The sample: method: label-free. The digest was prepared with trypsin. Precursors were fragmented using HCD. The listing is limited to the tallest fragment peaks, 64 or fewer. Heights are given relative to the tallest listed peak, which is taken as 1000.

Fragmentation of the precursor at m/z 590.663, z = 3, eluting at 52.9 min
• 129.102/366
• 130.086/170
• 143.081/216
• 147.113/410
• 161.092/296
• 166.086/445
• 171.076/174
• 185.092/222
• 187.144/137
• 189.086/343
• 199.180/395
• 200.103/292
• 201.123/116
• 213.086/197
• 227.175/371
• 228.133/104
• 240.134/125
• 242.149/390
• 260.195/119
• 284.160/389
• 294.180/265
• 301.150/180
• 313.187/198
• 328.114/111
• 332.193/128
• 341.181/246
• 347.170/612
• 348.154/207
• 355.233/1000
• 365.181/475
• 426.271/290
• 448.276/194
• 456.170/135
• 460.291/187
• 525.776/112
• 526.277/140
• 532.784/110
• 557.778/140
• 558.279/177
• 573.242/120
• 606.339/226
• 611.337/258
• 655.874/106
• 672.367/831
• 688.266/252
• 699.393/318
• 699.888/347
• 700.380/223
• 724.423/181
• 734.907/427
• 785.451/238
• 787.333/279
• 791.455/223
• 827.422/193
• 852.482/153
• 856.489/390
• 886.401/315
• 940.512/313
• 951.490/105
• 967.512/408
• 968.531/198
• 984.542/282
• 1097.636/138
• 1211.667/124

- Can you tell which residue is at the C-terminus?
  K, that is, lysine.

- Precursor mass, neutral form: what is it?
  1768.967 Da, found by subtracting 1.00728 from the m/z and multiplying the difference by 3.

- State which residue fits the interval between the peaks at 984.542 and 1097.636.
  The difference is 113.094, which corresponds to leucine or isoleucine (L/I), residue mass 113.084.

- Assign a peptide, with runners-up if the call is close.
  STLASVNIQALPDKGQK - 99%

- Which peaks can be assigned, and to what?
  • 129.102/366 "y1-18"
• 130.086/170 "y1-17"
• 143.081/216 "unassigned"
• 147.113/410 "y1"
• 161.092/296 "a2"
• 166.086/445 "unassigned"
• 171.076/174 "b2-18"
• 185.092/222 "unassigned"
• 187.144/137 "unassigned"
• 189.086/343 "b2"
• 199.180/395 "unassigned"
• 200.103/292 "unassigned"
• 201.123/116 "unassigned"
• 213.086/197 "unassigned"
• 227.175/371 "unassigned"
• 228.133/104 "unassigned"
• 240.134/125 "unassigned"
• 242.149/390 "unassigned"
• 260.195/119 "unassigned"
• 284.160/389 "b3-18"
• 294.180/265 "unassigned"
• 301.150/180 "int(SVN)"
• 313.187/198 "int(IQA)"
• 328.114/111 "unassigned"
• 332.193/128 "y3"
• 341.181/246 "int(PDK)"
• 347.170/612 "unassigned"
• 348.154/207 "unassigned"
• 355.233/1000 "unassigned"
• 365.181/475 "unassigned"
• 426.271/290 "int(IQAL)"
• 448.276/194 "unassigned"
• 456.170/135 "unassigned"
• 460.291/187 "y4"
• 525.776/112 "unassigned"
• 526.277/140 "unassigned"
• 532.784/110 "unassigned"
• 557.778/140 "unassigned"
• 558.279/177 "unassigned"
• 573.242/120 "unassigned"
• 606.339/226 "y11^2"
• 611.337/258 "unassigned"
• 655.874/106 "y12^2"
• 672.367/831 "y6"
• 688.266/252 "unassigned"
• 699.393/318 "y13^2"
• 699.888/347 "unassigned"
• 700.380/223 "unassigned"
• 724.423/181 "unassigned"
• 734.907/427 "y14^2"
• 785.451/238 "y7"
• 787.333/279 "unassigned"
• 791.455/223 "y15^2"
• 827.422/193 "unassigned"
• 852.482/153 "unassigned"
• 856.489/390 "y8"
• 886.401/315 "unassigned"
• 940.512/313 "unassigned"
• 951.490/105 "unassigned"
• 967.512/408 "b10-18"
• 968.531/198 "unassigned"
• 984.542/282 "y9"
• 1097.636/138 "y10"
• 1211.667/124 "y11"

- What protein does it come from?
  Transcription termination factor 2 (TTF2, Q9UNY4), residues 426 to 442.

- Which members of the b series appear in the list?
  b2.

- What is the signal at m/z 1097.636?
  Peak m/z 1097.636 -> y10: the last 10 residues (IQALPDKGQK), charge 1+.